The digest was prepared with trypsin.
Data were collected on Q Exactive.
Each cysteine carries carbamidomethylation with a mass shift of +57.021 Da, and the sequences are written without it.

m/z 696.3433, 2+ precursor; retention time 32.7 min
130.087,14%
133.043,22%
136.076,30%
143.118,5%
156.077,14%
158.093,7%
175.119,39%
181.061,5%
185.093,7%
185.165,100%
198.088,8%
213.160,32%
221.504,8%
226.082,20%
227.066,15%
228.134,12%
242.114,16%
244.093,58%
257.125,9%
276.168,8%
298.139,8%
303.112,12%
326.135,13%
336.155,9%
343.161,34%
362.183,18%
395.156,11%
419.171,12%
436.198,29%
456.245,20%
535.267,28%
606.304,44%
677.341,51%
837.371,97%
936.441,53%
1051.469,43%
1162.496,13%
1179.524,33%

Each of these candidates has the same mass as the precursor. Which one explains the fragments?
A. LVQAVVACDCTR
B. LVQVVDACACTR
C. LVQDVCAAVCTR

Answer: C (LVQDVCAAVCTR). b and y ions that find a matching peak: 6 for A, 6 for B and 12 for C.

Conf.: almost certain, 99%
Annotated peaks: 175.12: y1 | 276.17: y2 | 436.20: y3 | 535.27: y4 | 606.30: y5 | 677.34: y6 | 837.37: y7 | 936.44: y8 | 1051.47: y9 | 1179.52: y10 | 213.16: b2 | 456.25: b4 | 158.09: y1-17 | 419.17: y3-17 | 1162.50: y10-17 | 185.17: a2 | 228.13: internal-VQ | 244.09: internal-QD | 303.11: internal-CAA | 343.16: internal-VQD | 133.04: C(cam) immonium